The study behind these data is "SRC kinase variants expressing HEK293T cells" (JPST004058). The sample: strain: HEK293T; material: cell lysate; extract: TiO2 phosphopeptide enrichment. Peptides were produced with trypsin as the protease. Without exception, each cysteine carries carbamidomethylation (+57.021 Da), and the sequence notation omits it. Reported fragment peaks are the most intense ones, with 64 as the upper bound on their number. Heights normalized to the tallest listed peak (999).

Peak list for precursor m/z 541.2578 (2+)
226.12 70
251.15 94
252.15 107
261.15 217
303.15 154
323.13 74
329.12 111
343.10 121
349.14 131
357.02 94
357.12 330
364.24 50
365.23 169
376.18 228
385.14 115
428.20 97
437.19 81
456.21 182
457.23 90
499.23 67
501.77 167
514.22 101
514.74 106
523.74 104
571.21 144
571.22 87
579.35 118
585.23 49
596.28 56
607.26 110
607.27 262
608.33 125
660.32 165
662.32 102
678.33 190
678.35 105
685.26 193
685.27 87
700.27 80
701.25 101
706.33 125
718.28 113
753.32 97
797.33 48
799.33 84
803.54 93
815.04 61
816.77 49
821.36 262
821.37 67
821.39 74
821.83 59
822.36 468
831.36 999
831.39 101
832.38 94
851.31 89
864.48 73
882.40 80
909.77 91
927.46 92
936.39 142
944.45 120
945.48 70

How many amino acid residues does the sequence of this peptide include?
Number of residues: 8.

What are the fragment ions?
261.15  y2
376.18  y3
718.28  y5
831.36  y6
944.45  y7
251.15  b2
364.24  b3
607.27  b4
706.33  b5
821.36  b6
457.23  y4-H2O
700.27  y5-H2O
701.25  y5-NH3
571.21  internal IY[Phospho]VD

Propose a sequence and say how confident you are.
* HIIY[Phospho]VDNK (99%)

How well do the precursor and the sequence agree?
Calculated m/z: 541.2575; error: +0.5 ppm.

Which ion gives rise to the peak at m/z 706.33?
That's b5 at m/z 706.33, in other words the first 5 residues (HIIYV), charge 1+.